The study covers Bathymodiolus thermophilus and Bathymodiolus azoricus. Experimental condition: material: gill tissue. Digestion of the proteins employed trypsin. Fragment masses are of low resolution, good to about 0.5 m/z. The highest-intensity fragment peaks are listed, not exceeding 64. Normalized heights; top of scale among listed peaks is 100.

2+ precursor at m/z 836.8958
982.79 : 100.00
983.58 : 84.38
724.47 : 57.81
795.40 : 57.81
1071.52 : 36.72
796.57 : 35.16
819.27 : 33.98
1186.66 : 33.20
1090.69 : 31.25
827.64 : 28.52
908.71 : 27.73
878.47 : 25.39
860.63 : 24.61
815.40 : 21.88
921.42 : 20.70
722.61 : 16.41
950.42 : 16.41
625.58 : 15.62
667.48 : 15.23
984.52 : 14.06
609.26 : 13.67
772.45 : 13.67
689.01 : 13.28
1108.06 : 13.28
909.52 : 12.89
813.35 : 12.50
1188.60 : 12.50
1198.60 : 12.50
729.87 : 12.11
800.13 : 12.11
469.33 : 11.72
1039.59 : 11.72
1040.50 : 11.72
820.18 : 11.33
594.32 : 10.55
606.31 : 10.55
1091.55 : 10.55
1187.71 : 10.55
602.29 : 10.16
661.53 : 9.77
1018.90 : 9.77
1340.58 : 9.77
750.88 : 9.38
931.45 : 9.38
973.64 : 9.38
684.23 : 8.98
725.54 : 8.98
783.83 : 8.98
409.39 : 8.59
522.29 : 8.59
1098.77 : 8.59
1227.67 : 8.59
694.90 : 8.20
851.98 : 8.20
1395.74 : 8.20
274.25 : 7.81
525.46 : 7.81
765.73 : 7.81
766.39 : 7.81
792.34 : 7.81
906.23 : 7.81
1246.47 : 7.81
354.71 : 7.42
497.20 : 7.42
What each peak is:
| m/z | ion |
|---|---|
| 409.39 | y3+ |
| 522.29 | y4+ |
| 609.26 | y5+ |
| 724.47 | y6+ |
| 795.40 | y7+ |
| 908.71 | y8+ |
| 1071.52 | y9+ |
| 1186.66 | y10+ |
| 602.29 | b7+ |
| 878.47 | b9+ |
| 792.34 | y15-H2O++ |
| 469.33 | b6-H2O+ |
| 931.45 | b10-H2O+ |
| 1246.47 | b13-H2O+ |
| 725.54 | y6+ isotope |
| 796.57 | y7+ isotope |
| 909.52 | y8+ isotope |
| 1187.71 | y10+ isotope |
Putative peptide: ASGDGVDYIAN[Deamidated]SIFSR
Match confidence: firm, 98%
Mods: deamidation on N11 | Molecular formula: C72H109N19O27 | Calculated mass: 1671.7740 Da | Precursor error: +1.8 ppm | Bond coverage: 8 of 15 | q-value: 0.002 | Observed mass: 1671.777 Da